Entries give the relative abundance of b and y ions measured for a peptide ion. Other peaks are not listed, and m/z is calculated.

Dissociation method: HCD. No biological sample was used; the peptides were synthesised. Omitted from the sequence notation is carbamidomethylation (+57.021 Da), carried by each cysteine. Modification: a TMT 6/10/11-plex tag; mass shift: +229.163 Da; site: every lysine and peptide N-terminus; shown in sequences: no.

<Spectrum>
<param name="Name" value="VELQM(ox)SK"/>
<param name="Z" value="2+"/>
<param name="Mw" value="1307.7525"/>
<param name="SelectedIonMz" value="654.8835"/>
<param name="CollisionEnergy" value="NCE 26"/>
<x>329.239 376.276 458.281 463.308 571.365 610.343 699.424 738.402 846.459 851.486 933.491 980.528</x>
<relInt>100 44 88 33 60 36 42 41 16 56 13 86</relInt>
<ann>"b1" "y1" "b2" "y2" "b3" "y3" "b4" "y4" "b5" "y5" "b6" "y6"</ann>
</Spectrum>

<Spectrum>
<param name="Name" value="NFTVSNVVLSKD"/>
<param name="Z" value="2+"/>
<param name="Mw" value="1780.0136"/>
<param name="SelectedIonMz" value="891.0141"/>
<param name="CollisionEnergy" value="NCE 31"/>
<x>344.213 491.282 578.335 592.329 691.419 778.430 790.487 824.495 889.556 991.541 1003.599 1090.631 1189.699 1203.693 1290.725 1437.815</x>
<relInt>58 57 63 54 100 23 46 60 16 41 18 78 18 17 29 11</relInt>
<ann>"b1" "b2" "y3" "b3" "y4" "b5" "y5" "b11 2+" "y6" "b7" "y7" "y8" "y9" "b9" "b10" "y11"</ann>
</Spectrum>

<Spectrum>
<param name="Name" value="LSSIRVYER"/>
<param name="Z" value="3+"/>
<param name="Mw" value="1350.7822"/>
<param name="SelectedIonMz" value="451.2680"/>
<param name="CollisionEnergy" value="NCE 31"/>
<x>175.119 234.116 283.650 304.162 343.254 361.701 393.755 418.243 430.286 443.290 461.759 467.225 505.275 517.318 524.821 566.293 589.343 630.402</x>
<relInt>100 3 5 11 10 4 44 7 15 13 3 39 19 68 30 49 92 12</relInt>
<ann>"y1" "y3 2+" "y4 2+" "y2" "b1" "y5 2+" "b5 2+" "y6 2+" "b2" "b6 2+" "y7 2+" "y3" "y8 2+" "b3" "b7 2+" "y4" "b8 2+" "b4"</ann>
</Spectrum>

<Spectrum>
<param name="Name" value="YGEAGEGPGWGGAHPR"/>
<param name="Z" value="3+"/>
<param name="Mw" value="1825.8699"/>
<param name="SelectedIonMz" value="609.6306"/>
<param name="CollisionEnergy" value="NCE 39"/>
<x>175.119 205.119 269.148 272.172 297.659 390.699 393.234 409.231 419.209 450.255 467.736 480.268 496.246 537.289 579.298 594.311 650.335 707.356 780.390 836.399 837.411 893.420 934.464 990.473 991.486 1047.495</x>
<relInt>8 3 2 35 4 3 10 8 3 6 10 4 3 18 37 100 24 36 24 34 49 42 11 2 6 14</relInt>
<ann>"y1" "y3 2+" "y5 2+" "y2" "y6 2+" "y7 2+" "b1" "y3" "y8 2+" "b2" "y9 2+" "y4" "y10 2+" "y5" "b3" "y6" "b4" "b5" "y7" "b6" "y8" "b7" "y9" "b8" "y10" "b9"</ann>
</Spectrum>

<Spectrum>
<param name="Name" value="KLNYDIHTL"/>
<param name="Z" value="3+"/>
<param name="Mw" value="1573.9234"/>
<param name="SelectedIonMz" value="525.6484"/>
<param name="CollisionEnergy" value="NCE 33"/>
<x>132.102 233.150 370.208 407.781 483.293 489.313 546.826 603.368 671.898 1092.645 1205.729</x>
<relInt>1 9 3 2 2 1 100 50 6 1 1</relInt>
<ann>"y1" "y2" "y3" "b3 2+" "y4" "b4 2+" "b5 2+" "b6 2+" "b7 2+" "b5" "b6"</ann>
</Spectrum>

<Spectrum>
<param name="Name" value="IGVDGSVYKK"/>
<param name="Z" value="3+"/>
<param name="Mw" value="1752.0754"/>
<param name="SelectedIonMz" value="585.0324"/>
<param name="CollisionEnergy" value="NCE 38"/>
<x>343.254 376.276 400.276 448.802 499.344 570.363 614.371 627.877 677.411 689.411 705.922 758.425 896.597</x>
<relInt>33 25 17 17 8 100 50 17 8 8 58 8 8</relInt>
<ann>"b1" "y1" "b2" "y3 2+" "b3" "y6 2+" "b4" "y7 2+" "y8 2+" "b9 2+" "y9 2+" "b6" "y3"</ann>
</Spectrum>

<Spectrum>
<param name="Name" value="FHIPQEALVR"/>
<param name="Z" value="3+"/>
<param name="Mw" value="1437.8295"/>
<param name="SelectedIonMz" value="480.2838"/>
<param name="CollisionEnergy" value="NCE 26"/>
<x>175.119 257.652 274.187 314.194 362.721 377.239 387.271 406.735 426.750 463.277 491.271 514.298 526.790 587.351 627.382 715.410 812.462</x>
<relInt>4 9 1 6 2 4 2 100 4 4 3 64 3 19 44 13 36</relInt>
<ann>"y1" "b2 2+" "y2" "b3 2+" "b4 2+" "b1" "y3" "y7 2+" "b5 2+" "y8 2+" "b6 2+" "b2" "b7 2+" "y5" "b3" "y6" "y7"</ann>
</Spectrum>